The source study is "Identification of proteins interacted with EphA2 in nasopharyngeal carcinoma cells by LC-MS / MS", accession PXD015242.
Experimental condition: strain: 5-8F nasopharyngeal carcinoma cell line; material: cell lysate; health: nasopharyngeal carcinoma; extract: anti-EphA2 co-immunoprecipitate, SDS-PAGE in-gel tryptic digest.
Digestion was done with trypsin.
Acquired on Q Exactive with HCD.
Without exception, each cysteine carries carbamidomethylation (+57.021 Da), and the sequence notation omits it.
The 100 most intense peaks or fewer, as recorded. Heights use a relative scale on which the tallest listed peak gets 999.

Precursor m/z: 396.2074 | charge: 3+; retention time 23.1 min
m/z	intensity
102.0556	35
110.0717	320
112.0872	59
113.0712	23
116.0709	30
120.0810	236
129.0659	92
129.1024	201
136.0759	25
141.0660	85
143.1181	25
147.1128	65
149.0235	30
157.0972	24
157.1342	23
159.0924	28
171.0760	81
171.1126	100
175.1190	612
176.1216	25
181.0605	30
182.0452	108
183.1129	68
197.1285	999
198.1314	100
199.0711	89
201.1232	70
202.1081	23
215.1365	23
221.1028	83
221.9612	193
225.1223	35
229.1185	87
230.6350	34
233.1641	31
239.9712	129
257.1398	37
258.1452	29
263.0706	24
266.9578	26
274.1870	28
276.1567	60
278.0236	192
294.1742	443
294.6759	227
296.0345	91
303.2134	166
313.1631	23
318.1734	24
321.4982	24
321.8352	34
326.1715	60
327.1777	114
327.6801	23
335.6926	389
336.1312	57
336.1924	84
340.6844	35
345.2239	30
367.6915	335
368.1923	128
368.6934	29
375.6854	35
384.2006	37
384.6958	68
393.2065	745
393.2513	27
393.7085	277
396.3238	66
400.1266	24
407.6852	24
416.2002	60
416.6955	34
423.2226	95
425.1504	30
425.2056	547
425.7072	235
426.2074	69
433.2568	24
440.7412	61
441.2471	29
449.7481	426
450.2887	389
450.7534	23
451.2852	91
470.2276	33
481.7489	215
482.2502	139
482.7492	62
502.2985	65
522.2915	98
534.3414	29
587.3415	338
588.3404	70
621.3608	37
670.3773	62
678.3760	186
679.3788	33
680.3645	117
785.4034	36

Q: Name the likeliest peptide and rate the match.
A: [-17.0265]-QLLDM[+15.9949]HFKR (prob. 99%)

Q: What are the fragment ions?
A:
110.0717 imm. H
112.0872 imm. R-NH3
120.0810 imm. F
175.1190 y1
176.1216 y1 13C
197.1285 a2
198.1314 a2 13C
201.1232 internal LD-CO
225.1223 b2
229.1185 internal LD
263.0706 internal DM[+15.9949]
294.1742 y4++
294.6759 y4++ 13C
303.2134 y2
321.4982 y7+++
335.6926 y5-CH4SO++
336.1924 y5-CH4SO++ 13C
367.6915 y5++
368.1923 y5++ 13C
368.6934 y5++ 13C2
393.2065 y6-CH4SO++
393.7085 y6-CH4SO++ 13C
400.1266 internal DM[+15.9949]H
416.2002 y6-H2O++
416.6955 y6-NH3++
425.2056 y6++
425.7072 y6++ 13C
426.2074 y6++ 13C2
433.2568 y3-NH3
449.7481 y7-CH4SO++
481.7489 y7++
482.2502 y7++ 13C
482.7492 y7++ 13C2
587.3415 y4
588.3404 y4 13C
670.3773 y5-CH4SO
785.4034 y6-CH4SO